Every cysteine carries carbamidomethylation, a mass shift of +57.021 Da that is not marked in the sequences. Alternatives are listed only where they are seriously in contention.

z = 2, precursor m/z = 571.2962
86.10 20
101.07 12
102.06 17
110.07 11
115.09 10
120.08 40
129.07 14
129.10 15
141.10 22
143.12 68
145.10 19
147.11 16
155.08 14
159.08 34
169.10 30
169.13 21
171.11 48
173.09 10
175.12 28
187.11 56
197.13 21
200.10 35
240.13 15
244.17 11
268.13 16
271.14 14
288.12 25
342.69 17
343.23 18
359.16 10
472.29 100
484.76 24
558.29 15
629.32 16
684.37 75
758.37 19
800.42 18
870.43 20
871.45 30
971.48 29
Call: GAAALEAGPGEAK (prob. 99%)
Molecular formula: C48H80N14O18; Error: +0.3 ppm; Matched intensity: 22%; Cleavages seen: 7 of 12; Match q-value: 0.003; Measured neutral mass: 1140.578 Da; Order not shown by the fragments: G1-A2, G8-A12
Peak assignments:
- y1, 147.11
- y6, 558.29
- y7, 629.32
- y8, 758.37
- y9, 871.45
- b2, 129.07
- b3, 200.10
- b4, 271.14
- y1-H2O, 129.10
- a2, 101.07
- immonium L/I, 86.10
- immonium E, 102.06

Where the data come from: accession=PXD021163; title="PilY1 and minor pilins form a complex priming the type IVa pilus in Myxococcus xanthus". Sample source (organism): Myxococcus xanthus DK 1622. The digestion used trypsin. Recorded on Q Exactive.